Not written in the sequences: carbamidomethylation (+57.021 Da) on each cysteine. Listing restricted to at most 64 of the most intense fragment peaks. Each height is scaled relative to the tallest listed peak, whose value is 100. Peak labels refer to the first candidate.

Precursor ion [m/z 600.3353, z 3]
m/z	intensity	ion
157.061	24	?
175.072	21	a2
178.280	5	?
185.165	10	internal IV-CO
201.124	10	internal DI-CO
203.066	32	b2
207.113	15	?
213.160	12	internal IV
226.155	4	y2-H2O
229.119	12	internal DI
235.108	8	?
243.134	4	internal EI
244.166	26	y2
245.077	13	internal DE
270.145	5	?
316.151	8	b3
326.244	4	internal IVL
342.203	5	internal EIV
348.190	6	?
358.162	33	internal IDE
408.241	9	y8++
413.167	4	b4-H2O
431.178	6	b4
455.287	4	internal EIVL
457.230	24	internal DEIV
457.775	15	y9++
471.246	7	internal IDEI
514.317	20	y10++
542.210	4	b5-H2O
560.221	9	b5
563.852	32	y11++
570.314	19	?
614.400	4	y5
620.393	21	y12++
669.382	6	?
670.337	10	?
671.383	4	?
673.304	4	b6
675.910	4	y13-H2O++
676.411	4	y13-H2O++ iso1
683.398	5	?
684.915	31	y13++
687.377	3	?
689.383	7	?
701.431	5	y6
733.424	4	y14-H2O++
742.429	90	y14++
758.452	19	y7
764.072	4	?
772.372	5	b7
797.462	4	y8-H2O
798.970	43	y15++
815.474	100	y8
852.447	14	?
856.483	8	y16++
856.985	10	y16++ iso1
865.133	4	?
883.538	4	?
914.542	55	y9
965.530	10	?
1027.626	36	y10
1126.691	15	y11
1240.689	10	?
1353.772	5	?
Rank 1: SDIDEIVLVGGSTRIPK
Estimated confidence: firm
Other candidates: nothing close
Mods: none; Error: +0.2 ppm; Intensity explained: 82%; Bonds covered: 13 of 16; Precursor neutral mass: 1797.984 Da
Likely interfering peptide: SFLYEIVSNK [z=2] - b2 235.108, b3 348.190, y6 689.383, b7 852.447, y8 965.530

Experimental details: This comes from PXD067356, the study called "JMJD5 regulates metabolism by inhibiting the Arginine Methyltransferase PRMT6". Species in the dataset: Homo sapiens and Mus musculus. Recorded for this sample: genotype: JMJD5 catalytically dead mutant. Enzyme: trypsin. Fragmentation: HCD; instrument: Orbitrap Fusion Lumos.